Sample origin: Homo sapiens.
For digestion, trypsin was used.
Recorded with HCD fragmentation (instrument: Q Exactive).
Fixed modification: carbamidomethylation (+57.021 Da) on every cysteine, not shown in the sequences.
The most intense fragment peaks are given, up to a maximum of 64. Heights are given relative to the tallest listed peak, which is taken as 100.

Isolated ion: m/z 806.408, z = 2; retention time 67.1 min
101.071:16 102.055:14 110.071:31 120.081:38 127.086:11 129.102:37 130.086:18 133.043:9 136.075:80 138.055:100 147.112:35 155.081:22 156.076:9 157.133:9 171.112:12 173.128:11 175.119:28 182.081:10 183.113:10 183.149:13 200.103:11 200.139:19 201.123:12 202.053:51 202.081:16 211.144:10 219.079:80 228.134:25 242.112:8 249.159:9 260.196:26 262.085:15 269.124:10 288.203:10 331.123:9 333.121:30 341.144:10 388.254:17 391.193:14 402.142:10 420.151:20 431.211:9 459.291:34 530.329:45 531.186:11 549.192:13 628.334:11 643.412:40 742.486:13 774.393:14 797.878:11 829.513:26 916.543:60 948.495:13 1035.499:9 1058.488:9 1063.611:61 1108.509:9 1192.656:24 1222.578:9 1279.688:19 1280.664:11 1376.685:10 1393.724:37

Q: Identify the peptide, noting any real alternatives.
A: AM[Oxidation]NSEFSSVLAAQLK [99%]

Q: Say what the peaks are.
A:
101.071	immonium Q
102.055	immonium E
120.081	immonium F
129.102	y1-H2O
130.086	y1-NH3
147.112	y1
155.081	b2-CH4SO
200.103	int. AQ
202.081	int. NS
219.079	b2
260.196	y2
262.085	int. M[Oxidation]N
269.124	b3-CH4SO
331.123	int. NSE
333.121	b3
388.254	y3
402.142	b4-H2O
420.151	b4
459.291	y4
530.329	y5
531.186	b5-H2O
549.192	b5
643.412	y6
742.486	y7
829.513	y8
916.543	y9
1063.611	y10
1192.656	y11
1279.688	y12
1393.724	y13

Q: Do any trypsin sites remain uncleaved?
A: No site was missed.

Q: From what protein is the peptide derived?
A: Vesicle-associated membrane protein 7 (VAMP7, P51809), residues 101 to 115.